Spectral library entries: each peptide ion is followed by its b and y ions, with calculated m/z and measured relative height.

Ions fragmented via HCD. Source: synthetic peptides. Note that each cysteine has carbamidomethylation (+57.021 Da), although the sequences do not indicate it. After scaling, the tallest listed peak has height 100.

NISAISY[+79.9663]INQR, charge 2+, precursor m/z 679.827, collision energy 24
- [175.119, 4.0] "y1"
- [228.134, 60.0] "b2"
- [303.178, 3.0] "y2"
- [315.166, 10.0] "b3"
- [386.203, 19.0] "b4"
- [417.220, 9.0] "y3"
- [487.229, 9.0] "y7(2+)"
- [499.287, 12.0] "b5"
- [522.747, 2.0] "y8(2+)"
- [530.305, 9.0] "y4"
- [566.263, 14.0] "y9(2+)"
- [586.320, 4.0] "b6"
- [622.805, 3.0] "y10(2+)"
- [773.334, 17.0] "y5"
- [829.349, 2.0] "b7"
- [860.366, 82.0] "y6"
- [942.433, 2.0] "b8"
- [973.450, 48.0] "y7"
- [1044.487, 27.0] "y8"
- [1131.519, 100.0] "y9"

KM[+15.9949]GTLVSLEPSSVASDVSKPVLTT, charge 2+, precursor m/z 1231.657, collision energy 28
- [334.197, 6.7] "y3"
- [530.318, 100.0] "y5"
- [547.291, 15.6] "b5"
- [646.359, 55.6] "b6"
- [658.413, 13.3] "y6"
- [733.391, 20.0] "b7"
- [745.445, 20.0] "y7"
- [809.903, 8.9] "b16(2+)"
- [844.514, 17.8] "y8"
- [846.475, 35.5] "b8"
- [859.438, 4.4] "b17(2+)"
- [902.953, 6.7] "b18(2+)"
- [959.541, 6.7] "y9"
- [967.001, 15.6] "b19(2+)"
- [975.518, 93.3] "b9"
- [1046.573, 8.9] "y10"
- [1065.062, 22.2] "b21(2+)"
- [1065.581, 15.6] "y21(2+)"
- [1117.610, 11.1] "y11"
- [1121.604, 46.7] "b22(2+)"
- [1172.127, 42.2] "b23(2+)"
- [1216.678, 6.7] "y12"
- [1345.703, 8.9] "b13"
- [1487.795, 24.4] "y15"

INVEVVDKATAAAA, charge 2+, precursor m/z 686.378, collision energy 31
- [161.092, 27.0] "y2"
- [228.134, 100.0] "b2"
- [232.129, 6.0] "y3"
- [303.166, 2.0] "y4"
- [327.203, 29.0] "b3"
- [456.245, 20.0] "b4"
- [484.774, 2.0] "b9(2+)"
- [535.298, 4.0] "b10(2+)"
- [555.314, 14.0] "b5"
- [570.817, 3.0] "b11(2+)"
- [603.346, 5.0] "y7"
- [654.382, 8.0] "b6"
- [718.373, 9.0] "y8"
- [769.409, 3.0] "b7"
- [817.441, 18.0] "y9"
- [916.510, 13.0] "y10"
- [968.541, 5.0] "b9"
- [1045.552, 14.0] "y11"
- [1140.626, 4.0] "b11"
- [1144.621, 9.0] "y12"
- [1211.663, 4.0] "b12"

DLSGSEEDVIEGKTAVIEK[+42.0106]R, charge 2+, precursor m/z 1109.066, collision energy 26
- [175.119, 13.0] "y1"
- [345.224, 51.0] "y2"
- [474.267, 20.0] "y3"
- [587.351, 60.0] "y4"
- [686.420, 34.0] "y5"
- [692.912, 12.0] "y12(2+)"
- [718.289, 15.0] "b7"
- [757.457, 22.0] "y6"
- [814.946, 18.0] "y14(2+)"
- [833.316, 39.0] "b8"
- [858.504, 64.0] "y7"
- [932.384, 39.0] "b9"
- [951.494, 22.0] "y17(2+)"
- [995.010, 42.0] "y18(2+)"
- [1043.621, 70.0] "y9"
- [1045.468, 21.0] "b10"
- [1051.552, 40.0] "y19(2+)"
- [1172.663, 100.0] "y10"
- [1285.747, 68.0] "y11"
- [1384.816, 21.0] "y12"

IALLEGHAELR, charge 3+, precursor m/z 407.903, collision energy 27
- [175.119, 10.0] "y1"
- [185.128, 90.0] "b2"
- [288.203, 27.0] "y2"
- [298.213, 14.0] "b3"
- [313.174, 15.0] "y5(2+)"
- [341.685, 23.0] "y6(2+)"
- [403.232, 7.0] "b8(2+)"
- [406.206, 39.0] "y7(2+)"
- [417.246, 7.0] "y3"
- [462.749, 100.0] "y8(2+)"
- [488.283, 34.0] "y4"
- [519.291, 99.0] "y9(2+)"
- [554.809, 92.0] "y10(2+)"
- [625.342, 16.0] "y5"
- [682.363, 53.0] "y6"
- [734.420, 3.0] "b7"
- [811.406, 67.0] "y7"
- [924.490, 26.0] "y8"

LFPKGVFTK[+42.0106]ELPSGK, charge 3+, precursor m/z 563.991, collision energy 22
- [261.160, 14.0] "b2"
- [388.219, 7.0] "y4"
- [400.729, 2.0] "y7(2+)"
- [451.253, 4.0] "y8(2+)"
- [501.303, 3.0] "y5"
- [524.787, 1.0] "y9(2+)"
- [530.813, 1.0] "b9(2+)"
- [595.334, 3.0] "b10(2+)"
- [630.346, 8.0] "y6"
- [642.397, 1.0] "b6"
- [651.876, 1.0] "b11(2+)"
- [666.880, 1.0] "y12(2+)"
- [715.406, 100.0] "y13(2+)"
- [788.940, 3.0] "y14(2+)"
- [789.466, 3.0] "b7"
- [800.451, 3.0] "y7"
- [901.499, 2.0] "y8"

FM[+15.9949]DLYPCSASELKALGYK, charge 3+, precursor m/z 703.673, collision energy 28
- [147.113, 3.0] "y1"
- [295.111, 13.0] "b2"
- [310.176, 2.0] "y2"
- [367.198, 3.0] "y3"
- [410.138, 17.0] "b3"
- [480.282, 2.0] "y4"
- [504.790, 2.0] "y9(2+)"
- [523.222, 9.0] "b4"
- [551.319, 4.0] "y5"
- [583.824, 1.0] "y11(2+)"
- [663.840, 5.0] "y12(2+)"
- [679.414, 3.0] "y6"
- [686.285, 7.0] "b5"
- [712.366, 100.0] "y13(2+)"
- [792.498, 2.0] "y7"
- [793.898, 40.0] "y14(2+)"
- [850.440, 6.0] "y15(2+)"
- [907.953, 27.0] "y16(2+)"
- [921.540, 2.0] "y8"
- [981.471, 3.0] "y17(2+)"
- [981.952, 3.0] "b17(2+)"
- [1008.572, 5.0] "y9"
- [1079.609, 3.0] "y10"
- [1166.642, 5.0] "y11"
- [1326.672, 2.0] "y12"
- [1423.725, 8.0] "y13"

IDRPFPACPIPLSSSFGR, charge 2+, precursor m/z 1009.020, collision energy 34
- [175.119, 38.0] "y1"
- [385.219, 35.0] "b3"
- [553.273, 6.0] "y5"
- [610.808, 5.0] "y11(2+)"
- [629.341, 7.0] "b5"
- [640.305, 8.0] "y6"
- [694.853, 8.0] "y13(2+)"
- [850.442, 26.0] "y8"
- [894.964, 100.0] "y16(2+)"
- [952.478, 5.0] "y17(2+)"
- [957.461, 9.0] "b8"
- [1060.579, 26.0] "y10"
- [1167.598, 26.0] "b10"
- [1220.609, 10.0] "y11"
- [1388.699, 36.0] "y13"
- [1464.767, 6.0] "b13"
- [1535.767, 5.0] "y14"
- [1632.820, 32.0] "y15"
- [1842.921, 8.0] "b17"